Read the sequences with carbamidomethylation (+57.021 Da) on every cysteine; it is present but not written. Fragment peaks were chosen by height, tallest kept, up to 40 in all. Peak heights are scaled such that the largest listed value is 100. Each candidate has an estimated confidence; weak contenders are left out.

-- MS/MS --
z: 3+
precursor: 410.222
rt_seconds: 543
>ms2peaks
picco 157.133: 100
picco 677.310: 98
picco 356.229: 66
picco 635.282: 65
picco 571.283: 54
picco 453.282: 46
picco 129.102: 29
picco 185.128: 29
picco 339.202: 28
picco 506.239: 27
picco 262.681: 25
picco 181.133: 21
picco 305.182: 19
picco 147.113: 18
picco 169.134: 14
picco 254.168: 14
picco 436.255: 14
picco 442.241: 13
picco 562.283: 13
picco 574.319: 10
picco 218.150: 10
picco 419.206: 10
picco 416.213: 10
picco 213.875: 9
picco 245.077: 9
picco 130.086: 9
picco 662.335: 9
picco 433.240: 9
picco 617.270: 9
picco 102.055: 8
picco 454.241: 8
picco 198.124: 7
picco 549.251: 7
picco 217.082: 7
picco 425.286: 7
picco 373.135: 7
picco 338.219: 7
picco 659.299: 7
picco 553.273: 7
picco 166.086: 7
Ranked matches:
1) KINPVDEQSAK [99%]
Modified residues: none
Molecular formula: C52H89N15O19
Explained intensity: 49%
Bond coverage: 8 of 10
Observed mass: 1227.644 Da
Interpreted peaks: imm(E) at 102.055, y(1)-H2O at 129.102, y(1)-NH3 at 130.086, y(1) at 147.113, internal-DE-CO at 217.082, y(2) at 218.150, internal-DE at 245.077, y(3) at 305.182, b(3)-H2O at 338.219, b(3)-NH3 at 339.202, b(3) at 356.229, internal-DEQ at 373.135, y(4)-NH3 at 416.213, a(4) at 425.286, y(4) at 433.240, b(4)-NH3 at 436.255, b(4) at 453.282, y(5) at 562.283, y(6)-H2O at 659.299, y(6) at 677.310

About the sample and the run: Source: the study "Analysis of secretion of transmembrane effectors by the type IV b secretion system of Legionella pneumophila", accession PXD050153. Sampled organism(s): Legionella pneumophila. Digest: trypsin. Instrument = Q Exactive; fragmentation = HCD.